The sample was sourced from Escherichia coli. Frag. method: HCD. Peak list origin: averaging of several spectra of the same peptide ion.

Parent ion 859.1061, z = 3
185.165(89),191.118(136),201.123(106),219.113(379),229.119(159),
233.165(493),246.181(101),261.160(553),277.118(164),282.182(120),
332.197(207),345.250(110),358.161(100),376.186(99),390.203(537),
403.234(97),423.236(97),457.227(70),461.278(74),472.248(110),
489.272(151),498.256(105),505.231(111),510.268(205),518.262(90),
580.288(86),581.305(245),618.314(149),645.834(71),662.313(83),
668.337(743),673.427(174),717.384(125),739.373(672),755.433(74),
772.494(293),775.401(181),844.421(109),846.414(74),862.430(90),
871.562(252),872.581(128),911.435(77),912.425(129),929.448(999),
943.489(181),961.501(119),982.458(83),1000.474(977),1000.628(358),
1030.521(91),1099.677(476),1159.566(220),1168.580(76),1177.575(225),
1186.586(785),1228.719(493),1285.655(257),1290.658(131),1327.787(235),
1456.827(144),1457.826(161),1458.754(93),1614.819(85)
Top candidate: FAIADSGLSVSELVSVAW[Trp->Kynurenin]ASASTFR
Reliability: high, 99%
Modified residues: oxidation to kynurenine on W18
Monoisotopic mass: 2574.2966 Da
Protein: Catalase-peroxidase (katG, P13029)
Order taken from the database: F1-A2, S6-G7, S11-E12, S15-A17, T23-R25
Peak identities: 423.24 y3+, 510.27 y4+, 581.31 y5+, 668.34 y6+, 739.37 y7+, 929.45 y8+, 1186.59 y11+, 1285.66 y12+, 1614.82 y15+, 219.11 b2+, 332.20 b3+, 403.23 b4+, 518.26 b5+, 662.31 b7+, 775.40 b8+, 862.43 b9+, 961.50 b10+, 1177.58 b12+, 1290.66 b13+, 911.44 y8-H2O+, 912.43 y8-NH3+, 1168.58 y11-H2O+, 844.42 b9-H2O+, 943.49 b10-H2O+, 1030.52 b11-H2O+, 1159.57 b12-H2O+, 1458.75 b15-H2O+, 191.12 a2+, 201.12 internal LS